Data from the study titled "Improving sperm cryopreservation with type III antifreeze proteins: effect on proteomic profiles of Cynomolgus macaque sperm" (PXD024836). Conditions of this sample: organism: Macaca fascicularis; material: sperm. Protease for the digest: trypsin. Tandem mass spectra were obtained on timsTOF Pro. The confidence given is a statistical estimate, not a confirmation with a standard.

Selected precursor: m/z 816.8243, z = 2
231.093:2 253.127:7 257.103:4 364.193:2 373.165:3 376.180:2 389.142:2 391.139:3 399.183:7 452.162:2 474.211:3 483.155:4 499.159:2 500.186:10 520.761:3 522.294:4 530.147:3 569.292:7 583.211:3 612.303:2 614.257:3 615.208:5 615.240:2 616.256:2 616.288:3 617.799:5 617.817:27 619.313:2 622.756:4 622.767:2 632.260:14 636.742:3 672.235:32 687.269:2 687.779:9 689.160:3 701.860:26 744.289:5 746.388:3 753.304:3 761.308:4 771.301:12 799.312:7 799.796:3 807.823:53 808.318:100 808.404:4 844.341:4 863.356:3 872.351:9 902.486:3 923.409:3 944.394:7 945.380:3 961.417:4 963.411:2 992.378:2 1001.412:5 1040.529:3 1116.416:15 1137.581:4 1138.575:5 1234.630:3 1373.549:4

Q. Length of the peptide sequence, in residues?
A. It contains 14 residues.

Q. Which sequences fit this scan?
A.
1. QMEKDETVGDC(+57.02)SPH (0.99)

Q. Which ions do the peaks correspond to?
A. 231.093 (internal ET), 253.127 (y2), 373.165 (internal EKD), 389.142 (b3), 474.211 (internal KDET), 500.186 (y4), 614.257 (b5-H2O), 615.208 (y5), 615.240 (b5-NH3), 622.767 (y11++), 632.260 (b5), 672.235 (y6), 687.269 (y12++), 744.289 (b6-NH3), 753.304 (y7-H2O), 761.308 (b6), 771.301 (y7), 807.823 (prec-H2O++), 808.318 (prec-NH3++), 844.341 (b7-H2O), 872.351 (y8), 944.394 (b8-NH3), 961.417 (b8), 1001.412 (b9-NH3), 1116.416 (y10), 1373.549 (y12)

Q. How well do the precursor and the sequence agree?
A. Error -13.2 ppm vs. calculated m/z 816.8351.

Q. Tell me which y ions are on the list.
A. y2, y4, y5, y6, y7, y8, y10, y11 and y12.

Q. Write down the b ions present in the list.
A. b3, b5, b6 and b8.